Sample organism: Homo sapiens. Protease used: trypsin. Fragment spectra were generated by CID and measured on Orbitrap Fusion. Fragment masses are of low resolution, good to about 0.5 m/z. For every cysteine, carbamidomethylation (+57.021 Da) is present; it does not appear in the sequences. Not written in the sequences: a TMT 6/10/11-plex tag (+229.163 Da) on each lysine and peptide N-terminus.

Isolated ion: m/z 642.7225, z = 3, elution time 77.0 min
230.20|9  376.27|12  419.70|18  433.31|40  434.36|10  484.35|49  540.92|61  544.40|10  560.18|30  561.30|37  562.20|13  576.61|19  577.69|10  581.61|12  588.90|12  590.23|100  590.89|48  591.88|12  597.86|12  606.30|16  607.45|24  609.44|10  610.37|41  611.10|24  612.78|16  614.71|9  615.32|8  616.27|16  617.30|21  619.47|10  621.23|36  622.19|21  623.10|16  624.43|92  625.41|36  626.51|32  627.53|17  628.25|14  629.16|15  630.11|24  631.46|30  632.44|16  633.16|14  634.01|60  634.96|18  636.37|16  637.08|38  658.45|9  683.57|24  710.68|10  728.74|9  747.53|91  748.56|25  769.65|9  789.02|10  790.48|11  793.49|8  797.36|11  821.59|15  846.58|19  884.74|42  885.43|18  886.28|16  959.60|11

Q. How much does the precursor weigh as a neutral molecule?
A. The calculation (m/z − 1.00728) × 3 returns 1925.146 Da.

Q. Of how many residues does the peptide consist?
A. 10 amino acid residues.

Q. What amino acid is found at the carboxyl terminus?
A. Lysine, symbol K.

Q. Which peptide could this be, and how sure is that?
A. KNHELVWQGK, probability 99%

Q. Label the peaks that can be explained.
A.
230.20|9[?]  376.27|12[y1]  419.70|18[?]  433.31|40[y2]  434.36|10[y2+i]  484.35|49[b4^2]  540.92|61[b5^2]  544.40|10[?]  560.18|30[?]  561.30|37[y3]  562.20|13[y3+i]  576.61|19[?]  577.69|10[?]  581.61|12[?]  588.90|12[?]  590.23|100[b6^2]  590.89|48[?]  591.88|12[?]  597.86|12[?]  606.30|16[?]  607.45|24[?]  609.44|10[?]  610.37|41[?]  611.10|24[?]  612.78|16[?]  614.71|9[?]  615.32|8[?]  616.27|16[?]  617.30|21[?]  619.47|10[?]  621.23|36[?]  622.19|21[?]  623.10|16[?]  624.43|92[?]  625.41|36[?]  626.51|32[?]  627.53|17[?]  628.25|14[?]  629.16|15[?]  630.11|24[?]  631.46|30[?]  632.44|16[?]  633.16|14[?]  634.01|60[?]  634.96|18[?]  636.37|16[?]  637.08|38[parent-18^3]  658.45|9[?]  683.57|24[b7^2 or b2-18]  710.68|10[?]  728.74|9[?]  747.53|91[y4 or b8^2]  748.56|25[?]  769.65|9[?]  789.02|10[?]  790.48|11[?]  793.49|8[?]  797.36|11[?]  821.59|15[b3-17]  846.58|19[y5]  884.74|42[?]  885.43|18[?]  886.28|16[?]  959.60|11[y6]

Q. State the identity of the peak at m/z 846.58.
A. The signal at m/z 846.58 is annotated y5: the last 5 residues (VWQGK), charge 1+.

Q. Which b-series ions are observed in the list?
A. b4, b5 and b6.